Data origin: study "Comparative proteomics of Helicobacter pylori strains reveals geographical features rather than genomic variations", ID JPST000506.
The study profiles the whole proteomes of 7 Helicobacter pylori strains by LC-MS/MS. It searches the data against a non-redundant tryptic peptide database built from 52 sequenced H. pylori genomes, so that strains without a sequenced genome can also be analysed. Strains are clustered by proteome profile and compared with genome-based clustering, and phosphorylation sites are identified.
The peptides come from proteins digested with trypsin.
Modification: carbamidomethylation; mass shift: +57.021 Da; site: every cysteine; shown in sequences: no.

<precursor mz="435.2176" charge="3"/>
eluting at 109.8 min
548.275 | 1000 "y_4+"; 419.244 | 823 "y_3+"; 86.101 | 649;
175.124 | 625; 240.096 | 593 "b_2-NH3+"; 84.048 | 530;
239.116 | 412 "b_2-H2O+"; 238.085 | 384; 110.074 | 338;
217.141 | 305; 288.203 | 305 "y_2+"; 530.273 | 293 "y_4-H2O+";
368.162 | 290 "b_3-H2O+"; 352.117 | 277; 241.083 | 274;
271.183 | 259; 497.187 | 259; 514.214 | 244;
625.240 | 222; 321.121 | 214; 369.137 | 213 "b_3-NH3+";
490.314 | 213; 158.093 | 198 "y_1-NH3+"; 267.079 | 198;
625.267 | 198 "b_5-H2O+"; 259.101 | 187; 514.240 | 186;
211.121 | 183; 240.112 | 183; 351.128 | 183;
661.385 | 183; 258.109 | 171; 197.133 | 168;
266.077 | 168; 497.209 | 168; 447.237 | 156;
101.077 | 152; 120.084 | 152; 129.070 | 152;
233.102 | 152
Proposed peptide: QQEEQLEMLR - 90%
PTMs: none
Theoretical neutral mass: 1302.6238 Da
Precursor error: +5.5 ppm
Matched intensity: 36%
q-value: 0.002